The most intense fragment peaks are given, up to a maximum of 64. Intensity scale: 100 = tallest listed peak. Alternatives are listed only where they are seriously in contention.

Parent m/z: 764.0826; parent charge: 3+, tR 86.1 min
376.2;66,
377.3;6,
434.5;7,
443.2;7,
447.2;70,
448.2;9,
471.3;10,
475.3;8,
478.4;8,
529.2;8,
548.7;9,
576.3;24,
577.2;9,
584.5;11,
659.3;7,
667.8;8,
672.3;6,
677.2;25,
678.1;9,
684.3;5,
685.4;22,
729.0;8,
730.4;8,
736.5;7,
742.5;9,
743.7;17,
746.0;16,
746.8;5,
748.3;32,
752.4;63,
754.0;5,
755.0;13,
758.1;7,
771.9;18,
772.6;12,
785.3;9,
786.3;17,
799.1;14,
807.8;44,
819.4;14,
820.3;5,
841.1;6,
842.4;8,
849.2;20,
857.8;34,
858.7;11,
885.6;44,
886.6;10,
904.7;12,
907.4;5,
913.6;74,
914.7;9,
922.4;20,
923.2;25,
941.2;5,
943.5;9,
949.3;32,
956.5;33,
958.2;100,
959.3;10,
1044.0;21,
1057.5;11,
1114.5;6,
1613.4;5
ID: (tmt)-TGSPLTVATGNDQAATEAK(tmt)
Match confidence: very strong
Competing matches: none in contention
Molecular formula: C91[13C]8H166N24[15N]2O35; Calculated monoisotopic mass: 2289.2218 Da; Intensity explained: 66%; Cleavages seen: 14 of 18; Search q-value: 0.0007; From protein: SH3-containing GRB2-like protein 3-interacting protein 1 (Sgip1, Q8VD37); Location: 263-281
Interpreted peaks:
ion	m/z
y1	376.2
y1 iso1	377.3
b7^2+	443.2
y2	447.2
y2 iso1	448.2
b3	475.3
b9^2+	529.2
b10-H2O^2+	548.7
y3	576.3
y3 iso1	577.2
y11^2+	667.8
b12^2+	672.3
y4	677.2
y4 iso1	678.1
b5	685.4
y5-H2O	730.4
b13^2+	736.5
y5	748.3
p-H2O^3+	758.1
b14^2+	771.9
b6	786.3
b15^2+	807.8
y6	819.4
y6 iso1	820.3
b16^2+	857.8
b7	885.6
b7 iso1	886.6
b17-H2O^2+	913.6
b17^2+	922.4
b8	956.5
b18^2+	958.2
b9	1057.5
b10	1114.5

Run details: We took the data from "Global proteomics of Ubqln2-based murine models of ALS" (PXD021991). Species listed for the study: Homo sapiens and Mus musculus. Experimental condition: material: hippocampus; tmt channels: Ubqln2 knockout and wild type littermates mixed; method: TMT10-plex SPS-MS3, Orbitrap Fusion; fraction: 3. The protease here was trypsin. Ion dissociation was performed by CID. MS2 resolution: low (0.5 m/z tolerance).